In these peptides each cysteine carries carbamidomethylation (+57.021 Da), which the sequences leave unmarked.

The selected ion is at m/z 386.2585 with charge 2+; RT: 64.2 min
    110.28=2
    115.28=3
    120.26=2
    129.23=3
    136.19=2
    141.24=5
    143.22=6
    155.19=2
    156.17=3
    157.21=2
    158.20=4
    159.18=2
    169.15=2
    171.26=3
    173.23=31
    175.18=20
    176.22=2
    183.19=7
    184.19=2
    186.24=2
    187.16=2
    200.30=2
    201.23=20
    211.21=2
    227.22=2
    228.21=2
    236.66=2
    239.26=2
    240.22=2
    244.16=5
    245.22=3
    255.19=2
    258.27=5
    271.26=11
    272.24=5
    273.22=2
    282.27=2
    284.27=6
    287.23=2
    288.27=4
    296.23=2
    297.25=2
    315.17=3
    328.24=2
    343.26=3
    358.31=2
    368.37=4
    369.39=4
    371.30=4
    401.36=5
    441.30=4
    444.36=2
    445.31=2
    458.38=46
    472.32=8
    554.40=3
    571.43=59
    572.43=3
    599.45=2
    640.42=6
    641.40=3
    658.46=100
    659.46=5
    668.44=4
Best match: ISLGLLR
Confidence: confident, 99%
Next best: none close
Explained intensity: 73%; Bond coverage: 6 of 6; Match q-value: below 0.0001; Order taken from the database: none
Assigned peaks: 175.18 [y1 +R], 288.27 [y2 +L], 401.36 [y3 +L], 458.38 [y4 +G], 571.43 [y5 +L], 658.46 [y6 +S], 201.23 [b2 +IS], 371.30 [b4 +LG], 158.20 [y1-NH3], 271.26 [y2-NH3], 441.30 [y4-NH3], 554.40 [y5-NH3], 640.42 [y6-H2O], 183.19 [b2-H2O], 173.23 [a2], 343.26 [a4], 572.43 [y5 M+1], 659.46 [y6 M+1]

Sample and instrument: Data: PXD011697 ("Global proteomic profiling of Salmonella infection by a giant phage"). The sample is from Salmonella phage SPN3US. Sample conditions: material: cells; medium: M9CA medium with glucose. Cleavage enzyme: trypsin. Measured on Orbitrap Fusion Lumos. The fragment scans are low resolution (about ±0.5 m/z).